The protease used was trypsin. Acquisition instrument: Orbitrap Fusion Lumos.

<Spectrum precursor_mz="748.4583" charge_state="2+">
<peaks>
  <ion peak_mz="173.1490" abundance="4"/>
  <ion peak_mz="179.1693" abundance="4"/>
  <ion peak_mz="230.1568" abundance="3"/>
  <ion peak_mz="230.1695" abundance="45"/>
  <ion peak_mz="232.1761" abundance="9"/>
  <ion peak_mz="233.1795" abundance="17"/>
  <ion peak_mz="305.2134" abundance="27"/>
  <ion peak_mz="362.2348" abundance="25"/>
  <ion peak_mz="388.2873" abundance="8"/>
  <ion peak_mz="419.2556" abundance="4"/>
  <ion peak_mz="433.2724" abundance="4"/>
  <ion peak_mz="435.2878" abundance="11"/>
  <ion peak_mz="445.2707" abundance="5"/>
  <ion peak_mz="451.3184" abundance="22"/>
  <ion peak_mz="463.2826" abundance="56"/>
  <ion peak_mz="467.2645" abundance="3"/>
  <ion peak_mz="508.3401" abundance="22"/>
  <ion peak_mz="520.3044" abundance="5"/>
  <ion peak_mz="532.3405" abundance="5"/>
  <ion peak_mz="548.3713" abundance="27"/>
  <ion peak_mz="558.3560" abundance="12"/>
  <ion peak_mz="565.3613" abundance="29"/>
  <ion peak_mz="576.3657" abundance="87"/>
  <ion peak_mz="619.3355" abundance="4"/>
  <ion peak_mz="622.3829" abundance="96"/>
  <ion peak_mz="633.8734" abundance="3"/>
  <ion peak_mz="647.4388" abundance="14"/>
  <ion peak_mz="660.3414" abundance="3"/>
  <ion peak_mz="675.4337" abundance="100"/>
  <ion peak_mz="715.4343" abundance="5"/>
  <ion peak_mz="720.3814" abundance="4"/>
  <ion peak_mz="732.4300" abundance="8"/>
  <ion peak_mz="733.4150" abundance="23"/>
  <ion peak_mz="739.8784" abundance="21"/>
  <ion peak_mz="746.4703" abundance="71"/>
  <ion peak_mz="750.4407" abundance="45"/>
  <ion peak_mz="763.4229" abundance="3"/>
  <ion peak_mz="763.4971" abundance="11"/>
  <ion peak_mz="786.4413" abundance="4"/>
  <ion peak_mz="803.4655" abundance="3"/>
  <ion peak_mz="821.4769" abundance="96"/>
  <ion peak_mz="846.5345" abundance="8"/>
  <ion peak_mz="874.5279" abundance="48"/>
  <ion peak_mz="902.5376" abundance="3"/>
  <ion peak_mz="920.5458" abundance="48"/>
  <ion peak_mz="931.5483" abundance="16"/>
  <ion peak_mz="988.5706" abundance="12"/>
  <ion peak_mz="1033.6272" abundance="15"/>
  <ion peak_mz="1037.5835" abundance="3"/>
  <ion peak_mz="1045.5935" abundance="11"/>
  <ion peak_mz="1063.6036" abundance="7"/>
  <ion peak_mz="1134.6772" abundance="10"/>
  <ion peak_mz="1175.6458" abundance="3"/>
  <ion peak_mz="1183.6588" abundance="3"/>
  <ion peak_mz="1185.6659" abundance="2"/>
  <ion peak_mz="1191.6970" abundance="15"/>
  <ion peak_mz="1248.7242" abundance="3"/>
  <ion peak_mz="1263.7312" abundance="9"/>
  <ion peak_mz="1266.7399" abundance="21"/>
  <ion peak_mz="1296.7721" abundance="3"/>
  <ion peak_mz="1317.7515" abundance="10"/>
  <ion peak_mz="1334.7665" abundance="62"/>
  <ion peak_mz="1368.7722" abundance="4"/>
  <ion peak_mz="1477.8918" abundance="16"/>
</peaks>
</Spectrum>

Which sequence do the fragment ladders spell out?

The precursor m/z of 748.4583 at charge 2+ translates to a neutral mass of 1494.902 Da.

y series from the C-terminal end, starting value H2O + H+ (19.018):
y1 451.3184: +432.3006 = K(+304.21)
y2 508.3401: +57.0217 = G
y3 565.3613: +57.0212 = G
y4 622.3829: +57.0216 = G
y5 750.4407: +128.0578 = Q
y6 821.4769: +71.0362 = A
y7 920.5458: +99.0689 = V
y8 1033.6272: +113.0814 = L/I
y9 1134.6772: +101.0500 = T
MH+ exceeds the last y ion by 361.23, corresponding to G with the terminal +304.21

Beginning at a proton (1.007), read the b ions from the N-terminus:
b1 362.2348: +361.2275 = G with the terminal +304.21
b2 463.2826: +101.0478 = T
b3 576.3657: +113.0831 = L/I
b4 675.4337: +99.0680 = V
b5 746.4703: +71.0366 = A
b6 874.5279: +128.0576 = Q
b7 931.5483: +57.0204 = G
b8 988.5706: +57.0223 = G
b9 1045.5935: +57.0229 = G
Mass difference, last b ion to MH+ minus H2O: 432.31 = K(+304.21)

It matches (tmtpro)-GTIVAQGGGK(tmtpro), which is 1494.902 Da by calculation. Note that the steps do not separate L from I.

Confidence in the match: secure, 99%
Assigned peaks:
| m/z | ion |
|---|---|
| 305.2134 | whole tag |
| 362.2348 | b1 |
| 435.2878 | a2 |
| 445.2707 | b2-H2O |
| 451.3184 | y1 |
| 463.2826 | b2 |
| 508.3401 | y2 |
| 548.3713 | a3 |
| 558.3560 | b3-H2O |
| 565.3613 | y3 |
| 576.3657 | b3 |
| 622.3829 | y4 |
| 647.4388 | a4 |
| 675.4337 | b4 |
| 733.4150 | y5-NH3 |
| 746.4703 | b5 |
| 750.4407 | y5 |
| 821.4769 | y6 |
| 846.5345 | a6 |
| 874.5279 | b6 |
| 920.5458 | y7 |
| 931.5483 | b7 |
| 988.5706 | b8 |
| 1033.6272 | y8 |
| 1045.5935 | b9 |
| 1134.6772 | y9 |